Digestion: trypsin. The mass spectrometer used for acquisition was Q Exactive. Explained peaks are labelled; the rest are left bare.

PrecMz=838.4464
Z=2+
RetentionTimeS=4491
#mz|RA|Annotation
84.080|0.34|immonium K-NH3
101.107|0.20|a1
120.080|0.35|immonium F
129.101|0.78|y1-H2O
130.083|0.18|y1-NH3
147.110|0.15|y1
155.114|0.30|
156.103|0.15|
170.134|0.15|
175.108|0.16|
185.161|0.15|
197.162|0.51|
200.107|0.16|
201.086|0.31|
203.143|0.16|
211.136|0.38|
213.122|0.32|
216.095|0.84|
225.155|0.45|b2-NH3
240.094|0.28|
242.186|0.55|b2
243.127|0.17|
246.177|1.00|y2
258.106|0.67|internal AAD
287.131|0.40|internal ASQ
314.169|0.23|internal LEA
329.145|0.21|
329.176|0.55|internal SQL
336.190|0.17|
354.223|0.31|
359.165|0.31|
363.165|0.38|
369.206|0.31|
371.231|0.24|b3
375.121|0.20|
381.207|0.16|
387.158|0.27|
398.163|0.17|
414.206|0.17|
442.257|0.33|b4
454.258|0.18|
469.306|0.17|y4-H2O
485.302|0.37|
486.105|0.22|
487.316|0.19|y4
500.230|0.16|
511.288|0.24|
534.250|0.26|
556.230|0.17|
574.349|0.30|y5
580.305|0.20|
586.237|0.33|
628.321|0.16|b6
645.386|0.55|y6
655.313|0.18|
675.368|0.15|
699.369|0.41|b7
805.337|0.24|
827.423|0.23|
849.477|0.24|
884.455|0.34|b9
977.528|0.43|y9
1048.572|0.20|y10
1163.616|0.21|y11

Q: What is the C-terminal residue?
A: Residue: lysine (K).

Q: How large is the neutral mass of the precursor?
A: Multiplying (m/z − 1.00728) by 2 gives a neutral mass of 1674.878 Da.

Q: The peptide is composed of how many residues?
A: Number of residues: 16.

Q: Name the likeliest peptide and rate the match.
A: {"KLEAADANAFASQLVK": 0.99}